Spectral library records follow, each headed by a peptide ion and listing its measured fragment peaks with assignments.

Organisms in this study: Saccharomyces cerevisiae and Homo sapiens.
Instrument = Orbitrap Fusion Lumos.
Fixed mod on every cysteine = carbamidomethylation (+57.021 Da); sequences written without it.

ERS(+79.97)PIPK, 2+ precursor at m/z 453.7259
101.107 2 immonium K
112.051 1
129.102 20 y1-H2O
130.086 3 y1-NH3
136.062 3
141.066 1
147.113 13 y1
152.057 2
178.274 1
203.614 1
209.092 2
209.128 2
226.119 5
226.155 19 y2-H2O
227.139 2 y2-NH3
234.145 1
244.166 100 y2
260.156 1
268.140 2 b2-H2O
269.124 3 b2-NH3
269.161 2
278.658 1
286.151 5 b2
304.162 1
309.144 5
318.149 2
319.684 1
324.156 1
337.162 4
354.215 1
355.173 10 b3-H3PO4
357.891 1
370.690 2
379.695 2
395.733 5
404.738 23 prec-H3PO4++
413.743 5
434.214 1
435.139 8 b3-H2O
444.721 12 prec-H2O++
459.256 5
474.743 7
499.226 1
519.304 5
523.731 2
534.242 1 int(RS(+79.97)PI)
537.315 18
538.791 1
541.310 2
547.299 4
555.327 3
556.312 3
565.310 26 b5-H3PO4
583.321 5
617.281 30
625.331 2
635.291 26 a5
645.275 26 b5-H2O
663.286 24 b5
680.373 2
736.363 1
760.339 1 b6
851.426 2
Chance of being right: 99%

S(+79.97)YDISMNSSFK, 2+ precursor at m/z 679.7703
120.081 10 immonium F
129.102 7 y1-H2O
136.062 6
136.076 4 immonium Y
145.097 3
147.113 5 y1
152.057 5
173.092 7
176.071 4
178.274 5
187.071 5
199.071 6
201.123 5 int(IS)
205.082 5
205.097 20
212.103 4
213.087 3
227.066 8
233.092 6 b2-H3PO4
242.077 10
249.124 4
288.119 7
294.181 4 y2
302.114 3
303.075 6 a2
330.109 18
331.069 8 b2
348.119 72 b3-H3PO4
356.110 5
381.214 6 y3
433.209 13
446.096 14 b3
453.172 3
461.203 6 b4-H3PO4
468.246 9 y4
500.189 10
532.702 5
541.708 19
548.236 5 b5-H3PO4
550.714 5
563.229 7
582.290 11 y5
594.217 4
622.211 20
622.272 3
630.339 5
630.782 9 prec-H3PO4++
634.741 4
705.247 8
713.329 19 y6
723.258 17
782.349 3 y7-H2O
800.361 100 y7
852.316 11
870.329 8
913.446 65 y8
981.364 5
999.370 24
1028.473 31 y9
1082.408 14
1100.419 7
1153.447 6
1191.535 3 y10
1286.485 5
Chance of being right: 99%